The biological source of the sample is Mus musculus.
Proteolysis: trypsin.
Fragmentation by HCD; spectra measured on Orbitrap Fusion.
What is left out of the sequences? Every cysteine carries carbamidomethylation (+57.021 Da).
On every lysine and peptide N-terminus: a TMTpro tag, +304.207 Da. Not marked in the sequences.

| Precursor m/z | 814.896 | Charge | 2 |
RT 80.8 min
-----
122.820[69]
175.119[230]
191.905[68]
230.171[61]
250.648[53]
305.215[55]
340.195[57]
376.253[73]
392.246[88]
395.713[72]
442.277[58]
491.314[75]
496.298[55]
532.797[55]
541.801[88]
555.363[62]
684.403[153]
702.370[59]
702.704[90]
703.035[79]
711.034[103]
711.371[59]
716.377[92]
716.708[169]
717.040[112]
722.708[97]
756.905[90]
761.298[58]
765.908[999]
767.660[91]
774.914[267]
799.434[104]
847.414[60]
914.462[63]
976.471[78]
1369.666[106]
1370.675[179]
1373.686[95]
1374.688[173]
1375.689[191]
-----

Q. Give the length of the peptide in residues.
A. 12 residues in total.

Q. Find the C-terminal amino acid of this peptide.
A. R (arginine).

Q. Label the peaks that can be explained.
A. y1 = 175.119 | cleaved tag = 305.215 | b1 = 392.246 | y4 = 442.277 | b2 = 491.314 | y5 = 555.363 | y6 = 684.403 | prec-H3PO4++ = 765.908 | y7 = 799.434 | b6-H3PO4 = 847.414 | y8 = 914.462

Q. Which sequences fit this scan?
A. SVGS(ph)DDELGPIR
Chance of being right: 99%

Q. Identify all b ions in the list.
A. b1 and b2.

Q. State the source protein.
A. Rho GTPase-activating protein 35 (Arhgap35, Q91YM2), residues 1176 to 1187.